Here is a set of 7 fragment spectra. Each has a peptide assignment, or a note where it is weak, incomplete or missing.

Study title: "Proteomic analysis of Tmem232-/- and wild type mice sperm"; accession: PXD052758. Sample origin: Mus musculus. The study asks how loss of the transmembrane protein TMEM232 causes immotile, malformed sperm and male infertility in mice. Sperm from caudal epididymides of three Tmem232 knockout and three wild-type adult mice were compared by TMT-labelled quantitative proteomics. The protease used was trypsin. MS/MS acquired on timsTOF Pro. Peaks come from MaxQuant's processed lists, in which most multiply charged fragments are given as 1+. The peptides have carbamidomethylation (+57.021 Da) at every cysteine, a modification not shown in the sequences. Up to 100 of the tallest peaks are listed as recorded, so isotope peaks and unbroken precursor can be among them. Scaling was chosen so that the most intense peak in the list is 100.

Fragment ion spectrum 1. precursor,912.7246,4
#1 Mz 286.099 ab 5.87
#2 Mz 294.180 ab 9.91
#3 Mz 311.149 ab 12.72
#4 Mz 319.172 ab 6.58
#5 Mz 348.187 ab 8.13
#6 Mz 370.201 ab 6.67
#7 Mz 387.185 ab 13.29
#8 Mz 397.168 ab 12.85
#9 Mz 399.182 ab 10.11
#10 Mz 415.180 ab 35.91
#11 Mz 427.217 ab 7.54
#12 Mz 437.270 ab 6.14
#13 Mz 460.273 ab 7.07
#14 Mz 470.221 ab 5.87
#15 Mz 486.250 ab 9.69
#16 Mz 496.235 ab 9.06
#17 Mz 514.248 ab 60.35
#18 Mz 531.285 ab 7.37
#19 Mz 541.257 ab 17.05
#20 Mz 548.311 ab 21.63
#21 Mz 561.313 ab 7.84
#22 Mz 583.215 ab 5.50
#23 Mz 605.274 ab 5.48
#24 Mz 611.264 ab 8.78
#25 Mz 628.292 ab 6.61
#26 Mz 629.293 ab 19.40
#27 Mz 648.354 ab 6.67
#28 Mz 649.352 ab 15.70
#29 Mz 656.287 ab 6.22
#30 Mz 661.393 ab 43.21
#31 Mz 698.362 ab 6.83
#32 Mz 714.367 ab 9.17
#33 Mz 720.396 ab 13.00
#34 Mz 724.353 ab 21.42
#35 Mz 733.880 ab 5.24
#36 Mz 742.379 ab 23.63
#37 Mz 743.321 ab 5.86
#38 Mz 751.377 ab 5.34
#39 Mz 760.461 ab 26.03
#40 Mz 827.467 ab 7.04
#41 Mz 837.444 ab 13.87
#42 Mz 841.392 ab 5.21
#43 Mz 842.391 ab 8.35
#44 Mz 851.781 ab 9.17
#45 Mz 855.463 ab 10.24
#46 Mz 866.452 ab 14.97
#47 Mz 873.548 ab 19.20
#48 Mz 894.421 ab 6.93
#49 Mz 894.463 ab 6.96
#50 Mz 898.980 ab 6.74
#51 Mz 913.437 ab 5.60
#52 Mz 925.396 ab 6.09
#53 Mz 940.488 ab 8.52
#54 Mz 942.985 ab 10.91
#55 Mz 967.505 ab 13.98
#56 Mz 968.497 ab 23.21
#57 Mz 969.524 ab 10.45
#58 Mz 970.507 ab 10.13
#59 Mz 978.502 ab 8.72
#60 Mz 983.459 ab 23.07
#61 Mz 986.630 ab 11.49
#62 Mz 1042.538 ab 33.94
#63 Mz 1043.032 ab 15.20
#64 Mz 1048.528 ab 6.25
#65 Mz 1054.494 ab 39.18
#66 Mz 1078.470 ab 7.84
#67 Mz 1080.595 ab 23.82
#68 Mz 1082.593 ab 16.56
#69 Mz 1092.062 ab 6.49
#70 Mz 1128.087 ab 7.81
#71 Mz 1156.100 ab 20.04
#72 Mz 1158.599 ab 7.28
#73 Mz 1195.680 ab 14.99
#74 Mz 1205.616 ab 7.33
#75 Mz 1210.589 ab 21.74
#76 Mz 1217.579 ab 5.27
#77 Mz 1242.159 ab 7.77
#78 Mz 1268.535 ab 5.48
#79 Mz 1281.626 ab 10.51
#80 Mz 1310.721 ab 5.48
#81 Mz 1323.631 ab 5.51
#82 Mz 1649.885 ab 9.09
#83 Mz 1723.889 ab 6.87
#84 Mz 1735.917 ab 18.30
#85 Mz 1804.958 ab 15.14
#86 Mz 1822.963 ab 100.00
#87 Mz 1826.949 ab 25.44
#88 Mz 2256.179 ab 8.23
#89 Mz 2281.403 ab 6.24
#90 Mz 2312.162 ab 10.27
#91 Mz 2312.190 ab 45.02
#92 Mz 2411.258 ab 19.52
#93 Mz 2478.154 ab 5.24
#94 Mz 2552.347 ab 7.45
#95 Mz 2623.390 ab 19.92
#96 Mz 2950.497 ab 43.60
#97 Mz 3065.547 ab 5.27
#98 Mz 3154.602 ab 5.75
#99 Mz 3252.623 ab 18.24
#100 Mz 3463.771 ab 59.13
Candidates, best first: {"LAPITSDPTEAAAVGAVEASFKCCSGAIIVLTKSGR": "99%"}
Ions assigned: 514.248: internal-PITSD | 3463.771: y_34 | 2950.497: y_29 | 661.393: y_6 | 1042.538: y_19++ | 760.461: y_7 | 548.311: y_5 | 1156.100: y_22++ | 2623.390: y_26 | 873.548: y_8 | 541.257: internal-PTEAAA | 1043.032: y_19++ M+1 | 387.185: internal-VEAS | 986.630: y_9 | 1649.885: y_15 | 2552.347: y_25 | 531.285: y_5-NH3 | 1205.616: y_23++ | 1158.599: b_35+++ | 1723.889: y_34-NH3++ | 698.362: b_7 | 898.980: y_16++ | 319.172: y_3 | 1092.062: y_20++ | 437.270: y_8++ | 470.221: internal-PTEAA | 3065.547: y_30

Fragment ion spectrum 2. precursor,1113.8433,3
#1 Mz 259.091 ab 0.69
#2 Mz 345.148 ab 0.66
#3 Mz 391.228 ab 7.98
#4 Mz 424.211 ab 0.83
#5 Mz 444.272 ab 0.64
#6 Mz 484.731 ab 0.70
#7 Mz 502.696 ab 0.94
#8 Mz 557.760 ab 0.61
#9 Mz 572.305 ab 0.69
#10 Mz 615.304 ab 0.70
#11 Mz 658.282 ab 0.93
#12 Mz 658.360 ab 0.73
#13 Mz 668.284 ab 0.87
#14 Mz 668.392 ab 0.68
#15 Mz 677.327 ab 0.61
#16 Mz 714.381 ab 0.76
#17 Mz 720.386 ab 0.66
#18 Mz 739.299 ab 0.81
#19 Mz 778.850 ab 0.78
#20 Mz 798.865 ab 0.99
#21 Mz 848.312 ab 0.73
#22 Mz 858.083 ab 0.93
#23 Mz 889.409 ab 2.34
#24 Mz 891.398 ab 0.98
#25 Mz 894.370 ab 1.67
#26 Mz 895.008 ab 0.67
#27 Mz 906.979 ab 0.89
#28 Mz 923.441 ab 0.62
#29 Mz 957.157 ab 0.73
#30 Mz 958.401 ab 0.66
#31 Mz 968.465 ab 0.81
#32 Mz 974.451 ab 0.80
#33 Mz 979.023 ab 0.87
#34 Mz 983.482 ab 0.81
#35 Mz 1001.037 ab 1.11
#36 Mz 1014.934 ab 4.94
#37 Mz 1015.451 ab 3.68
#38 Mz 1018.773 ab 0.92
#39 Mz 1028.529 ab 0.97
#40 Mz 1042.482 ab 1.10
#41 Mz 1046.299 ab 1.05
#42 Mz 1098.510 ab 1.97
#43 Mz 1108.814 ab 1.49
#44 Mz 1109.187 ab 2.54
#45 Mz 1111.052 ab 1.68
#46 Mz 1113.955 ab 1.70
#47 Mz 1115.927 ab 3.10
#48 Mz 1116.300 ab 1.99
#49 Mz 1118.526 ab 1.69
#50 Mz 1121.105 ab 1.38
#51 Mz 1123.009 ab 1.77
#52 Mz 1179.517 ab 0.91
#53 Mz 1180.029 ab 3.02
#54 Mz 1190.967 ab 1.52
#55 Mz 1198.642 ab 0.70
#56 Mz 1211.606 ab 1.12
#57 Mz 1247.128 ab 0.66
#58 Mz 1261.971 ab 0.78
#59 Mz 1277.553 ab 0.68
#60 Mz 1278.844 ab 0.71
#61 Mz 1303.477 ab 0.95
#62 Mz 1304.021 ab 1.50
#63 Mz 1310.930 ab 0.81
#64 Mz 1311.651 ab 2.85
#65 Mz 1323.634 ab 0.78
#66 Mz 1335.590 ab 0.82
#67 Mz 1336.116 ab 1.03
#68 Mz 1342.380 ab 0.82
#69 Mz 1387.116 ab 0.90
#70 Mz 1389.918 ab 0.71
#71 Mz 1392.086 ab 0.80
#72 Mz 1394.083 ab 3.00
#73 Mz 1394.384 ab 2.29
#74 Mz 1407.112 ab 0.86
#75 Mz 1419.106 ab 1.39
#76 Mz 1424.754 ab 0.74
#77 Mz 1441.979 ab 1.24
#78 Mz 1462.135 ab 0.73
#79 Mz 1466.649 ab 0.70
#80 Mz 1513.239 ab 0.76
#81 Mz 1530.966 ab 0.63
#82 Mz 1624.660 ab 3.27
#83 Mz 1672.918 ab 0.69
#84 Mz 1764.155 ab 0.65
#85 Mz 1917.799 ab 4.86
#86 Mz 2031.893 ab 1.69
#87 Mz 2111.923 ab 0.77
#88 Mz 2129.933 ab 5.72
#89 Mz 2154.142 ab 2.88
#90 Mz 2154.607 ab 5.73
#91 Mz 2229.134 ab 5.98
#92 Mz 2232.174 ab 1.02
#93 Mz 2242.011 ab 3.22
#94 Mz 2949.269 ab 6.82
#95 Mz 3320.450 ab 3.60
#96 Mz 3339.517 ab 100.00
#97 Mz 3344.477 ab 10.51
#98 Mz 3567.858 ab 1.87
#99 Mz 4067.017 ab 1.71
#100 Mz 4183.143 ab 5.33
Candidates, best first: {"SKTDCHGGMSGTIYEYGALTIDGEEYIPFK": "60%"}
Ions assigned: 391.228: y_3 | 2949.269: b_27 | 2129.933: b_20 | 1014.934: b_19++ | 1624.660: b_15 | 1311.651: y_11 | 894.370: b_16++ | 1179.517: b_22++ | 739.299: b_14-H2O++ | 2111.923: b_20-H2O | 1466.649: b_27-NH3++ | 958.401: b_18++

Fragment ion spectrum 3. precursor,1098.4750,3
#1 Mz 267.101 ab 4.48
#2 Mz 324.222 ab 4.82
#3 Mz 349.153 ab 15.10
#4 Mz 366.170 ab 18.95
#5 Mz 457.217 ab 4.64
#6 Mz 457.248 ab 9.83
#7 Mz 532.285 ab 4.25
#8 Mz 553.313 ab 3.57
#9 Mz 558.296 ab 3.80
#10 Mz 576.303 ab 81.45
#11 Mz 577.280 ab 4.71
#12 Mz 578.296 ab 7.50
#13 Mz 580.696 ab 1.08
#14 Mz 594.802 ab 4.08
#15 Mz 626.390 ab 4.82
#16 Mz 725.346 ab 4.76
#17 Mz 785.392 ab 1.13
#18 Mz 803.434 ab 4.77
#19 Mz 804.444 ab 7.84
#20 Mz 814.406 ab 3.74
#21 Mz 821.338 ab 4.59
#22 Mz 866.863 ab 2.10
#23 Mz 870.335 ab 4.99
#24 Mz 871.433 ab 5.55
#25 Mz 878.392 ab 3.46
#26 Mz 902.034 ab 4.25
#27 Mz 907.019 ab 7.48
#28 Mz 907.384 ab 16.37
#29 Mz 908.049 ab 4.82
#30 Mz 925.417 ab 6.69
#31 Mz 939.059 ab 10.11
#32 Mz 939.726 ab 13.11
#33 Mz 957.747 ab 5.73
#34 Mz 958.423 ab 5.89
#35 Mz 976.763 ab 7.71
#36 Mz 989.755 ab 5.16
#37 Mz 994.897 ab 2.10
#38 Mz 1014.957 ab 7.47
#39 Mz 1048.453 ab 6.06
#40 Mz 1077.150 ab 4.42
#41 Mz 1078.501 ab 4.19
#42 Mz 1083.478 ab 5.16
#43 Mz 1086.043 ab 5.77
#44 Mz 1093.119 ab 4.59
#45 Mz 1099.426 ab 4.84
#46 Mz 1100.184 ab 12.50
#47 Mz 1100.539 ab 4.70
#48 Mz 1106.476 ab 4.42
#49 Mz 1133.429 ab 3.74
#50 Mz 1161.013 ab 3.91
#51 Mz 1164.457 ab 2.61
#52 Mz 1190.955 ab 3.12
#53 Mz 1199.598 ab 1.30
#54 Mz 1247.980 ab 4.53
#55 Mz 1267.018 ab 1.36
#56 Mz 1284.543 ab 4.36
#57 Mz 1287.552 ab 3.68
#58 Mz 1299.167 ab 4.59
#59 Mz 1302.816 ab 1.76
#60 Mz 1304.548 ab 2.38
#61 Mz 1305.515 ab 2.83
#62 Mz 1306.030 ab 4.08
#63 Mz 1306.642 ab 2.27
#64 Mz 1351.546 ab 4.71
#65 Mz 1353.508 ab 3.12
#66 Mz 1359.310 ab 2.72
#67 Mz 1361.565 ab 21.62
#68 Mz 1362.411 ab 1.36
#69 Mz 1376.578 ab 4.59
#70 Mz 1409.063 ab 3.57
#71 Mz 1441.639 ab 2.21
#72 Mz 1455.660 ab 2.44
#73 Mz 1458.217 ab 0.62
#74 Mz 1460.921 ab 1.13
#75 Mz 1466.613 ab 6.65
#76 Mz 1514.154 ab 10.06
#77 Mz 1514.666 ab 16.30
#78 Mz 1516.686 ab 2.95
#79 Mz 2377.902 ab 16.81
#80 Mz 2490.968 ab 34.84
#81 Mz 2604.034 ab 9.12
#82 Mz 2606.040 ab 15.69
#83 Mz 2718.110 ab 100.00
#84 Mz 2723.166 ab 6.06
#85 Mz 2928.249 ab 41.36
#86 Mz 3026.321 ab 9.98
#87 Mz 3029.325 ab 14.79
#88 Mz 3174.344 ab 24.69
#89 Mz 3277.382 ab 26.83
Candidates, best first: {"TSGYLTTHTYCCSHGDFCNDINLPIVM[+15.9949]T": "90%"}
Ions assigned: 2718.110: b_23 | 576.303: y_5 | 2928.249: b_25 | 2490.968: b_21 | 3174.344: b_27 | 366.170: y_3 | 2377.902: b_20 | 1514.666: b_26++ M+1 | 1514.154: b_26++ | 457.248: internal-PIVM[+15.9949] | 803.434: y_7 | 267.101: y_2 | 558.296: y_5-H2O | 994.897: b_17++

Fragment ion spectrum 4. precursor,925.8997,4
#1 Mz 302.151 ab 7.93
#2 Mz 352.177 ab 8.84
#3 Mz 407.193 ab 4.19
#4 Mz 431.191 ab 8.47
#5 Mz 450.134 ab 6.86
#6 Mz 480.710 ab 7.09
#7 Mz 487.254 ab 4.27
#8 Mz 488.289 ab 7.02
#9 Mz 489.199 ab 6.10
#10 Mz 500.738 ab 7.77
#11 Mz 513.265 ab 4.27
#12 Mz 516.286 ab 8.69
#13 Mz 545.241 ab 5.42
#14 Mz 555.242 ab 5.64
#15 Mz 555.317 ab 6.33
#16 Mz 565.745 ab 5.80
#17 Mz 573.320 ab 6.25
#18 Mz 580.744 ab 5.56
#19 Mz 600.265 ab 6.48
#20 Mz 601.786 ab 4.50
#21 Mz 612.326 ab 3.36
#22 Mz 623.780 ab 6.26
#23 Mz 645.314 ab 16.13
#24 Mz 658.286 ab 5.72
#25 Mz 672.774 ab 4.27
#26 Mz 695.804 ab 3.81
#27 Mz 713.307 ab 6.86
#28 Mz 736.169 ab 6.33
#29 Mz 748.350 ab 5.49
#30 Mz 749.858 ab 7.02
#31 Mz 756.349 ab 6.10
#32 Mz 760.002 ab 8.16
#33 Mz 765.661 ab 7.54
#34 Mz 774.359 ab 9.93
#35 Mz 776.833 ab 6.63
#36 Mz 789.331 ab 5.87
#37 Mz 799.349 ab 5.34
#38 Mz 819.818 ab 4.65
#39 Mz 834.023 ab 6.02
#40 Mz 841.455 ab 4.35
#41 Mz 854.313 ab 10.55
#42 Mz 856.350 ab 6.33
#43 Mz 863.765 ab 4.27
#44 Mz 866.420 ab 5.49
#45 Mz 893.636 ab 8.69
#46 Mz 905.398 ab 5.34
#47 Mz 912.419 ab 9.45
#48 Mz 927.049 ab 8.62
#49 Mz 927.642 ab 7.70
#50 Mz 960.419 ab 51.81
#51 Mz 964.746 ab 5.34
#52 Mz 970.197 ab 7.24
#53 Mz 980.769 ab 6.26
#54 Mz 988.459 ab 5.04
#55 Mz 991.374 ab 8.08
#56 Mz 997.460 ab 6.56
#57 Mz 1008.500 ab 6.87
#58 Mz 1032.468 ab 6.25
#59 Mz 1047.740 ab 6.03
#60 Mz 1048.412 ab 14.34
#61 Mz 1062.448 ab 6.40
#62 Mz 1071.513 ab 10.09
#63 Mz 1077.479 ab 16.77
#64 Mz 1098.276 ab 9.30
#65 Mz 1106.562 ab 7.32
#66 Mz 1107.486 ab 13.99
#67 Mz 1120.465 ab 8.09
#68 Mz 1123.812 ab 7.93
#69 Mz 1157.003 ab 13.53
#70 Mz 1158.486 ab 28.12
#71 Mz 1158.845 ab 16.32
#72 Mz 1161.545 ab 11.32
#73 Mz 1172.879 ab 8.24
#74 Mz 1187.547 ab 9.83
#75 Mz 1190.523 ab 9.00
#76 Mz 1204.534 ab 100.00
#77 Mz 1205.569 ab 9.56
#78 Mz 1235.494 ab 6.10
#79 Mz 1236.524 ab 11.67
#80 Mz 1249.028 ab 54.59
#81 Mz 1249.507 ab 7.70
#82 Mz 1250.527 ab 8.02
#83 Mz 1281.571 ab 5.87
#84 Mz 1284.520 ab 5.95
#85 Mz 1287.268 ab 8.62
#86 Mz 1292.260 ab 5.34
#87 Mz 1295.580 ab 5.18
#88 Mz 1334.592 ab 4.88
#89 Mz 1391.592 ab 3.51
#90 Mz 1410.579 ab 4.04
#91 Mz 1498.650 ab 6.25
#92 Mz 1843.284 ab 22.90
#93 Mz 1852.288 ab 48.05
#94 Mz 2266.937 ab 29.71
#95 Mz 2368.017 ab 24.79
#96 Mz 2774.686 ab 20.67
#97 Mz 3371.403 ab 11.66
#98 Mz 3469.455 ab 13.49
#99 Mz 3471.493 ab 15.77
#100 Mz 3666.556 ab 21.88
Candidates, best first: {"MVTALGTHWHPEHFCCVSCGEPFGEEGFHER": "90%"}
Ions assigned: 1204.534: y_10 | 1249.028: b_21++ | 960.419: y_8 | 2368.017: b_20 | 645.314: y_5 | 1107.486: y_9 | 774.359: y_6 | 1190.523: y_30+++ | 516.286: b_5 | 302.151: internal-PFG | 1123.812: y_28+++ | 480.710: y_8++ | 488.289: a_5 | 1062.448: y_26+++ | 856.350: y_21+++ | 573.320: b_6 | 1032.468: b_17++ | 1235.494: y_20++ | 756.349: y_6-H2O | 658.286: y_11-H2O++ | 545.241: y_9-H2O++ | 695.804: y_12++

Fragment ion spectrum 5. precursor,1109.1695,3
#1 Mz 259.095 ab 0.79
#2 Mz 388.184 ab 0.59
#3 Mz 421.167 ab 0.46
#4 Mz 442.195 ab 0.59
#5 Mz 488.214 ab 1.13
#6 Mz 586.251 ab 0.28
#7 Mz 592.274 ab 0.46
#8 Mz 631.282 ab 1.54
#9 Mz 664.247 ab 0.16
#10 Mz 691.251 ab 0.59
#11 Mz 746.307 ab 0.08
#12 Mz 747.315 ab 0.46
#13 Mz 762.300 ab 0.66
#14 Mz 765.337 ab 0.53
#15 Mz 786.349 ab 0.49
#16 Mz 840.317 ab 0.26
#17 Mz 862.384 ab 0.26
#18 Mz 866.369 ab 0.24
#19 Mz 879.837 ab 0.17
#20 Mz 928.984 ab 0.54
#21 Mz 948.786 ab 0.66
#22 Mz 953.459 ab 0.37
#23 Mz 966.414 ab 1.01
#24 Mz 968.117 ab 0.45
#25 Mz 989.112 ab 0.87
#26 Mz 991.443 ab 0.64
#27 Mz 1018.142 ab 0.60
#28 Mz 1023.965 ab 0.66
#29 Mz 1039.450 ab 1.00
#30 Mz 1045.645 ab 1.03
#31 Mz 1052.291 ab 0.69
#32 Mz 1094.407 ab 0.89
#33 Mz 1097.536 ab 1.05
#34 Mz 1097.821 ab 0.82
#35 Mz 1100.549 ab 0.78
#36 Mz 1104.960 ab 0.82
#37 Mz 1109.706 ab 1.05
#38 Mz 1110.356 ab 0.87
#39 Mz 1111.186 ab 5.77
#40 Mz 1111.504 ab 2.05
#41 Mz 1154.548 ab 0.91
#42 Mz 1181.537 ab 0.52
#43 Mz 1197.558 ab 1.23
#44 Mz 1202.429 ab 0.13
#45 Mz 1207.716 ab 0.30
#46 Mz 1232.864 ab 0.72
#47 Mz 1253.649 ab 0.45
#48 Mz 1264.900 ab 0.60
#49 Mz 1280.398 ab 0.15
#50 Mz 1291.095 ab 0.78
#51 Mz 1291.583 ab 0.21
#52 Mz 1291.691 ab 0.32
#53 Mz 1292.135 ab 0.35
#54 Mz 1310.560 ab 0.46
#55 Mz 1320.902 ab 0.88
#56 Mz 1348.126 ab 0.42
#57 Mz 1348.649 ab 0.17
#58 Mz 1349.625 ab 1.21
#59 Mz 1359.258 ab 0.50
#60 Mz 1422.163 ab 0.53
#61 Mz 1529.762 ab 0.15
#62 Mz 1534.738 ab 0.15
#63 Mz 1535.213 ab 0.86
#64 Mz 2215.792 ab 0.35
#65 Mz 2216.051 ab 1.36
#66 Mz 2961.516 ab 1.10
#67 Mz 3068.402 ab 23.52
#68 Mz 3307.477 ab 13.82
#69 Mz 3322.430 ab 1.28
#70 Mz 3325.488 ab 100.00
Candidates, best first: {"EEPGAFDWSVYSQHACLIEDKGESWQEK": "60%"}
Ions assigned: 3325.488: precursor | 631.282: b_6 | 1197.558: y_20++ | 259.095: b_2 | 1348.126: y_22++ | 1348.649: y_11 | 746.307: b_7

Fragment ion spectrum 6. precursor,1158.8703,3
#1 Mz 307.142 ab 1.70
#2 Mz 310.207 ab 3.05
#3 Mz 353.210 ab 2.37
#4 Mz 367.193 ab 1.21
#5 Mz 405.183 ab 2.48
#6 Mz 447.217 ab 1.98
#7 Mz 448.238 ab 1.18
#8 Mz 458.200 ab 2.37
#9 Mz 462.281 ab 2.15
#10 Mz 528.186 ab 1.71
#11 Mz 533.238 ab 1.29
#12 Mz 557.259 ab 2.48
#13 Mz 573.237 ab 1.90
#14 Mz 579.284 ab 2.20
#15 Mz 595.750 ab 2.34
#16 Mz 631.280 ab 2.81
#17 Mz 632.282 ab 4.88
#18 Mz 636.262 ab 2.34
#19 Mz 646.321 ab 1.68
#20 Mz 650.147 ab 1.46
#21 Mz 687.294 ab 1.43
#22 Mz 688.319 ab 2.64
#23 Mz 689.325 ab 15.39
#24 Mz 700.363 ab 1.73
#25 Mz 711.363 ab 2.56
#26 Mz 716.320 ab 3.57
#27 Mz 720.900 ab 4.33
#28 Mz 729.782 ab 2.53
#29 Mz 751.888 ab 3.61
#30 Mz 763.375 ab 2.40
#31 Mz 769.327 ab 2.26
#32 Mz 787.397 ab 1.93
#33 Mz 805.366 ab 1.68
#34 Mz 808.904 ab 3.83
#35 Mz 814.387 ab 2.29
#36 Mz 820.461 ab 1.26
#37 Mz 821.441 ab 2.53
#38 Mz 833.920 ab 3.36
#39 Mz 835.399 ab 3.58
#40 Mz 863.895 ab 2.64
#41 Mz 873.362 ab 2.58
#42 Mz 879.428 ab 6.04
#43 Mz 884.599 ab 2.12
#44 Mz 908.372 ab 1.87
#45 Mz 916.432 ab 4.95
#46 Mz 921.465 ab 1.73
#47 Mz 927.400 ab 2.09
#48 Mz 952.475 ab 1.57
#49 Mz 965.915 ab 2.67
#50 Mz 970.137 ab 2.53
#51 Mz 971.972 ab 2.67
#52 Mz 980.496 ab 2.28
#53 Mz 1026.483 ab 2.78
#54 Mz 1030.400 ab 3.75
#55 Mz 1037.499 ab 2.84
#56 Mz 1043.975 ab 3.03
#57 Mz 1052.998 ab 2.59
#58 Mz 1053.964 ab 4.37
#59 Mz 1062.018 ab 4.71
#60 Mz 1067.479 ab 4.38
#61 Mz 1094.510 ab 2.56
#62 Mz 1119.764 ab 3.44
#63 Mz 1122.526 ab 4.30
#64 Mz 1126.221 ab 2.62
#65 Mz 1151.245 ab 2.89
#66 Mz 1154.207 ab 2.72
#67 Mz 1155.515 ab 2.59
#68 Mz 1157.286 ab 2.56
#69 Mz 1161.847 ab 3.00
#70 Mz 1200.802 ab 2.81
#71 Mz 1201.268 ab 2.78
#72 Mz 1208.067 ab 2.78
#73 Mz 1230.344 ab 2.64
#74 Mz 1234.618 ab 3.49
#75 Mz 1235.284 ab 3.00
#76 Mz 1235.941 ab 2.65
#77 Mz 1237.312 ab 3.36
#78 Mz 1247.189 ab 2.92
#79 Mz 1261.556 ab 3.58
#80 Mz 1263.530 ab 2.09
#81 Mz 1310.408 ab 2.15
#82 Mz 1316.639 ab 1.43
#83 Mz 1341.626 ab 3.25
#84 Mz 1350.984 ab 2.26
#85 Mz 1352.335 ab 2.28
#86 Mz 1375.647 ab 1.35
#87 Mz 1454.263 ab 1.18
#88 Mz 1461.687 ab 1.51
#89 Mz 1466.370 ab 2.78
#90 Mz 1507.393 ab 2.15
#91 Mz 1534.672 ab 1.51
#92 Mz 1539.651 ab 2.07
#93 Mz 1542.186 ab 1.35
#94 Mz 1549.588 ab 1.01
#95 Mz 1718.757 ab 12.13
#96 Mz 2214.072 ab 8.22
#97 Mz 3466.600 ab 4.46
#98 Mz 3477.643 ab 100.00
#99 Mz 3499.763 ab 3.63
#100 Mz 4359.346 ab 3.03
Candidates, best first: {"ITLQCPAHSLFTNCLPSCLPSCLDPDGLCK": "60%"}
Ions assigned: 689.325: y_6 | 1718.757: y_15 | 2214.072: b_19 | 916.432: y_16++ | 1261.556: y_11 | 310.207: b_3-H2O | 631.280: y_11++ | 921.465: b_8 | 307.142: y_2 | 1534.672: y_13

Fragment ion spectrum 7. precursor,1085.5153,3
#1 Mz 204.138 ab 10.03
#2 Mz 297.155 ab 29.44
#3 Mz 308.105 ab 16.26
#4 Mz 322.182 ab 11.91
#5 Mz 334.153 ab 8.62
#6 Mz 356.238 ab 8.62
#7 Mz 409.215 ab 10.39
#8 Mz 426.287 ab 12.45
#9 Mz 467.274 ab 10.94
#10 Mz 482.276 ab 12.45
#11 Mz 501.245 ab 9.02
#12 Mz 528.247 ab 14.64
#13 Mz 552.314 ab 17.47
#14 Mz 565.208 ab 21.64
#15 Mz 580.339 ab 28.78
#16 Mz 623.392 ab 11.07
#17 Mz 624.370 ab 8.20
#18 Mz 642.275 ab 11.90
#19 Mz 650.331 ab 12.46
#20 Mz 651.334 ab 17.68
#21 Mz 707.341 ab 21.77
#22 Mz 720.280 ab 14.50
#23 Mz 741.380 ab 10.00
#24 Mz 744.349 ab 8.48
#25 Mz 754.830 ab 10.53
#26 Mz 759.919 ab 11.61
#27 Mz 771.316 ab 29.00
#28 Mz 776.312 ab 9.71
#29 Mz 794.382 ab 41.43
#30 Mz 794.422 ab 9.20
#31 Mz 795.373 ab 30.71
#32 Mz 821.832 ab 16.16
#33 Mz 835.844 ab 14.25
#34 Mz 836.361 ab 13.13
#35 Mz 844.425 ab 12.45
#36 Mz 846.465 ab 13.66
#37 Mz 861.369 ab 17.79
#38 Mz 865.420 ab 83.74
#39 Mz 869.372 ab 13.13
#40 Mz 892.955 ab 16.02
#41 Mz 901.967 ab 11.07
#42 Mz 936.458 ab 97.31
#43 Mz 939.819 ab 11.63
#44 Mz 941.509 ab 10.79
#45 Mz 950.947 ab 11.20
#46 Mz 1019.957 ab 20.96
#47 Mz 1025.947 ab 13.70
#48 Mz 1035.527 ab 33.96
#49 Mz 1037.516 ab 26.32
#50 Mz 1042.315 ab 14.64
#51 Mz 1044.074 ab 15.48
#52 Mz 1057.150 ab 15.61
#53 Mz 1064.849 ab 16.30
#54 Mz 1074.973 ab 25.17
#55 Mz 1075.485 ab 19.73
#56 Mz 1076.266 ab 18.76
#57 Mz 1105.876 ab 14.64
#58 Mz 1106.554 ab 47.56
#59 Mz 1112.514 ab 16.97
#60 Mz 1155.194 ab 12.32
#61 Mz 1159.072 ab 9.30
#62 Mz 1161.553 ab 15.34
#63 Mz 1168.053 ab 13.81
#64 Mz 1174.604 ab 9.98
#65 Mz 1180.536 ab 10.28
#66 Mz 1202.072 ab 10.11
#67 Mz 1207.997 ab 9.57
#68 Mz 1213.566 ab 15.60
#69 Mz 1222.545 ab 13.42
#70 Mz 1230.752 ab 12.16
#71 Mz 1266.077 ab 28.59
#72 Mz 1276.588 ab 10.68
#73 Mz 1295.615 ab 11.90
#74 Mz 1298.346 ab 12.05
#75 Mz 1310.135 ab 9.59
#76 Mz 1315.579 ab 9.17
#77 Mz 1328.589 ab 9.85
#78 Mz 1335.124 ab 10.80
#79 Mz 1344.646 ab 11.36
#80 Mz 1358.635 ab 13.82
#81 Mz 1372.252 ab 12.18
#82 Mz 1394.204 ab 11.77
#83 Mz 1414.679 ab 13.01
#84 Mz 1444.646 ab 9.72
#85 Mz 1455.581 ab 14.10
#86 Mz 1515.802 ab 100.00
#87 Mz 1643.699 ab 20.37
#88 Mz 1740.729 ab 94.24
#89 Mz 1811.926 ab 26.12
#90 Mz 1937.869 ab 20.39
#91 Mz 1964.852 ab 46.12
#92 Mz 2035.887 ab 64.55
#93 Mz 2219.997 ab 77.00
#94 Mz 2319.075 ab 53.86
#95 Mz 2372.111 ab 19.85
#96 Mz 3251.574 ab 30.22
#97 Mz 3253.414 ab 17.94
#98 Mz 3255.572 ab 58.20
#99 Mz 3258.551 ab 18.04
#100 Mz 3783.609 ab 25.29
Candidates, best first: {"FCQEFQHYPAM[+15.9949]GGVAPQALAVAASGPGSSFR": "99%"}
Ions assigned: 1515.802: y_16 | 936.458: y_10 | 865.420: y_9 | 2219.997: b_20 | 2035.887: b_18 | 2319.075: b_21 | 1106.554: y_12 | 1964.852: b_17 | 794.382: y_8 | 1035.527: y_11 | 297.155: internal-APQ | 1266.077: b_24-NH3++ | 1074.973: b_19++ | 707.341: y_7 | 565.208: b_4 | 2372.111: b_22-H2O | 861.369: b_15-H2O++ | 308.105: b_2 | 1455.581: b_11 | 1222.545: b_23-NH3++ | 1414.679: b_28-H2O++ | 650.331: y_6 | 322.182: y_2 | 409.215: y_3 | 776.312: b_13-H2O++